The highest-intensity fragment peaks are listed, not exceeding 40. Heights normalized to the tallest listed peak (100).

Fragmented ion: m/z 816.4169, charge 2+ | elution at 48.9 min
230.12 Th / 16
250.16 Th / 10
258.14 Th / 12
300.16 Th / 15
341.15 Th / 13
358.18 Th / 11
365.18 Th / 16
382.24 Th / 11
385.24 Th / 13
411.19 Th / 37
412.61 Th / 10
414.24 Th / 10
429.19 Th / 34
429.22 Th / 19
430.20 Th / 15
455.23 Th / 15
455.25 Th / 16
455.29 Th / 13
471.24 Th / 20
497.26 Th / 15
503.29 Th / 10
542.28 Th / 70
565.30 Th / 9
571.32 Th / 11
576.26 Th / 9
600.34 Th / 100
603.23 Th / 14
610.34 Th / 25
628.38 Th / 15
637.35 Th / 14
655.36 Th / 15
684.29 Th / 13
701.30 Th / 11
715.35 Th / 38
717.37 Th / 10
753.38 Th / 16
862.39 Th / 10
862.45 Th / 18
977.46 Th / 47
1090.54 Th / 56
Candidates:
- EALDLLDFDPQVEK, probable
Calculated mass: 1630.8090 Da | Intensity explained: 54% | Protein: Glutamate dehydrogenase (gdh, Q7XXT3) | Location: 46-59 | Taxon: Chlamydomonas reinhardtii | Measured neutral mass: 1630.819 Da | Residues the ladder does not order: E1-D4, D7-F8, Q11-K14
Fragment matches:
y5: 600.34
b5: 542.28
y9: 1090.54
y8: 977.46
y6: 715.35
b4-H2O: 411.19
b4: 429.19
b6: 655.36
b6-H2O: 637.35
internal DPQ: 341.15
y2-H2O: 258.14
y4: 503.29

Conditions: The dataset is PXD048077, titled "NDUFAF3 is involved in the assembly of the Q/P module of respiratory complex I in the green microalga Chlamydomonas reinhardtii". Source organism: Chlamydomonas reinhardtii. Sample conditions: material: purified mitochondria; extract: immunoprecipitation eluate. Enzyme: trypsin. The experiment used Q Exactive as its mass spectrometer.